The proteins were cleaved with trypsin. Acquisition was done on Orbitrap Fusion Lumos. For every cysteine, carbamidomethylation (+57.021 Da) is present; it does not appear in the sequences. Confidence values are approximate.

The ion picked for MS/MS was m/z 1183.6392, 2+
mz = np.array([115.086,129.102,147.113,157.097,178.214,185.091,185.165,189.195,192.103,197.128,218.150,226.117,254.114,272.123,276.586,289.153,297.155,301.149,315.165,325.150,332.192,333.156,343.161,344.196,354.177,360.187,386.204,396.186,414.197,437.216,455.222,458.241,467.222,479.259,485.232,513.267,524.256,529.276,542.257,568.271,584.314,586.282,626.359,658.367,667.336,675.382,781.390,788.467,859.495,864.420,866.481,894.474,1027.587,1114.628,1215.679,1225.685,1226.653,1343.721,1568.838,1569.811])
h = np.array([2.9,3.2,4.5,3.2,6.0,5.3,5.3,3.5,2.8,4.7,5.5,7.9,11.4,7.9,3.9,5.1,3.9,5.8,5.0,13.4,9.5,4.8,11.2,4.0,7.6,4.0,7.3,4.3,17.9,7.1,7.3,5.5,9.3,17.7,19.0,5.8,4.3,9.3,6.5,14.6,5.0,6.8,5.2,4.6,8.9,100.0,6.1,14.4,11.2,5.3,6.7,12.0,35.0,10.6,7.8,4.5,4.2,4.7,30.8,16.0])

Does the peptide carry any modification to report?
No reportable modification.

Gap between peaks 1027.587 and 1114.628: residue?
The separation is 87.041, consistent with serine (S) at residue mass 87.032.

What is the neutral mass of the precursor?
Applying (m/z − 1.00728) × 2 yields 2365.264 Da.

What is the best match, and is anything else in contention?
* VLPSSAAATPQQTSPAALPVFNAK (almost certain, 99%)

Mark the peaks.
129.102 (y1-H2O+) | 147.113 (y1+) | 157.097 (int PS-CO) | 185.091 (int PS) | 185.165 (a2+) | 197.128 (int PV) | 218.150 (y2+) | 226.117 (int PQ) | 254.114 (int PSS-H2O) | 272.123 (int PSS) | 301.149 (int SAAA) | 315.165 (y3-NH3+) | 332.192 (y3+) | 333.156 (int FNA) | 343.161 (int PSSA) | 344.196 (int PVF) | 354.177 (int PQQ) | 414.197 (int QTSP) | 455.222 (int TPQQ) | 458.241 (int PVFN) | 479.259 (y4+) | 485.232 (int PSSAAA) | 529.276 (int PVFNA) | 542.257 (int PQQTS) | 626.359 (b7+) | 658.367 (y6-NH3+) | 675.382 (y6+) | 788.467 (y7+) | 859.495 (y8+) | 1027.587 (y10+) | 1114.628 (y11+) | 1215.679 (y12+) | 1343.721 (y13+) | 1568.838 (y15+)

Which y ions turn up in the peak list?
y1, y2, y3, y4, y6, y7, y8, y10, y11, y12, y13 and y15.

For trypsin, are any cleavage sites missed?
Missed cleavages: none.